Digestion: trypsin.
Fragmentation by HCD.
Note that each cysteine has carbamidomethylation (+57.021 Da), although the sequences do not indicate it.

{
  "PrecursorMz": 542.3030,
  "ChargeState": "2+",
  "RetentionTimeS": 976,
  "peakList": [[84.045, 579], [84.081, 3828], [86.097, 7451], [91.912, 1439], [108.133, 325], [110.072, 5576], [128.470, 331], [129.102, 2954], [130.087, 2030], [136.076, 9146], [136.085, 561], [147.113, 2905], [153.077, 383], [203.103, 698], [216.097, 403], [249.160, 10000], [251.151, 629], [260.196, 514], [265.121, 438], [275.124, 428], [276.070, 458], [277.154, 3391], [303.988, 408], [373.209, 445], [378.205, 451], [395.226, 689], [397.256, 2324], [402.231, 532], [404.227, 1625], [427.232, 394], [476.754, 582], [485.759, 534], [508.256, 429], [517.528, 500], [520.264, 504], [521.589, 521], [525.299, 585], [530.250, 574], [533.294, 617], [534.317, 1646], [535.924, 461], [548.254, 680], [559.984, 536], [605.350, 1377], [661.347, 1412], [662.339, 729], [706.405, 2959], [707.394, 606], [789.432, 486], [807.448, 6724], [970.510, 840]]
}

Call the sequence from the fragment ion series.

For precursor m/z 542.3030 and charge 2+: neutral mass 1082.591 Da.

y-ion series, C-terminus onward, starting at 19.018 (water plus a proton):
y1 147.113: +128.095 = K
y2 260.196: +113.083 = L/I
y3 397.256: +137.060 = H
y4 534.317: +137.061 = H
y5 605.350: +71.033 = A
y6 706.405: +101.055 = T
y7 807.448: +101.043 = T
y8 970.510: +163.062 = Y
Between the last y ion and the whole peptide (MH+): 113.09 = L/I

In the b series, reading runs from the N-terminus and begins at a proton (1.007):
b2 277.154: +276.147 = a gap that fits L/I + Y (order open)
b3 378.205: +101.051 = T

Spectrum assigned to LYTTAHHLK (calc. 1082.587 Da). The steps do not tell L from I, so the letters chosen there are not shown by the ladders.

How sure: confident, 99%
Annotated peaks: 249.160 -> a2, 136.076 -> imm Y, 86.097 -> imm L/I, 807.448 -> y7, 110.072 -> imm H, 84.081 -> imm K-NH3, 277.154 -> b2, 706.405 -> y6, 129.102 -> y1-H2O, 147.113 -> y1, 397.256 -> y3, 130.087 -> y1-NH3, 534.317 -> y4, 404.227 -> y7 2+, 605.350 -> y5, 970.510 -> y8, 203.103 -> int TT, 395.226 -> y7-H2O 2+, 251.151 -> int HL, 533.294 -> parent-H2O 2+, 476.754 -> y8-H2O 2+, 485.759 -> y8 2+, 260.196 -> y2, 789.432 -> y7-H2O, 378.205 -> b3, 265.121 -> int YT, 275.124 -> int HH